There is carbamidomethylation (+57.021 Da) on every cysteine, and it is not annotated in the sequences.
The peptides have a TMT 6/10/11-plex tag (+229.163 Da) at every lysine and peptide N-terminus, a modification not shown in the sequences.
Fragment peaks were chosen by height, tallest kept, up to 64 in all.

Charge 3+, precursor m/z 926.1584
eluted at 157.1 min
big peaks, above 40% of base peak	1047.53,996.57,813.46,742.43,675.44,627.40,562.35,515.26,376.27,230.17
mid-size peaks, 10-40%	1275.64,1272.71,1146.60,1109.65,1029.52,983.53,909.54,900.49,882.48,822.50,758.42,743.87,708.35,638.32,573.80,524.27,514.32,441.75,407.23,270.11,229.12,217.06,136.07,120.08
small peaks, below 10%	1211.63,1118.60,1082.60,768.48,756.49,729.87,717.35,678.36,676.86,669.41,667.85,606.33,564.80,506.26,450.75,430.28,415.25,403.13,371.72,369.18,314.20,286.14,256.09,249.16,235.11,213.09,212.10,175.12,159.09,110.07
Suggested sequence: GQVIDASM[+15.9949]VEGTAYLSSFLWK
Posterior probability: 99%
Chemical formula: C121[13C]8H200N26[15N]2O37S; Theoretical neutral mass: 2775.4559 Da; Precursor error: -0.9 ppm; Intensity explained: 69%; From protein: Alpha-methylacyl-CoA racemase (SLC45A2, A0ABI7Y157); Organism: Felis catus; Precursor neutral mass: 2775.453 Da; Residues the ladder does not order: G1-Q2, G11-A13
Peak assignments:
562.35	y2
376.27	y1
813.46	b6
1047.53	b8
996.57	y6
675.44	y3
742.43	b5
230.17	whole tag
627.40	b4
822.50	y4
909.54	y5
1146.60	b9
900.49	b7
882.48	b7-H2O
1109.65	y7
514.32	b3
1272.71	y8
120.08	immonium F
136.07	immonium Y
1275.64	b10
229.12	int(ID)
983.53	b8-CH4SO
1029.52	b8-H2O
415.25	b2
1082.60	b9-CH4SO
286.14	int(VEG)
235.11	int(AY)
159.09	immonium W
1118.60	a9

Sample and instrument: The sample derives from Felis catus. Conditions of this sample: material: kidney cortex. Enzyme used for proteolysis: trypsin. Measurements were performed with Orbitrap Fusion Lumos as the instrument.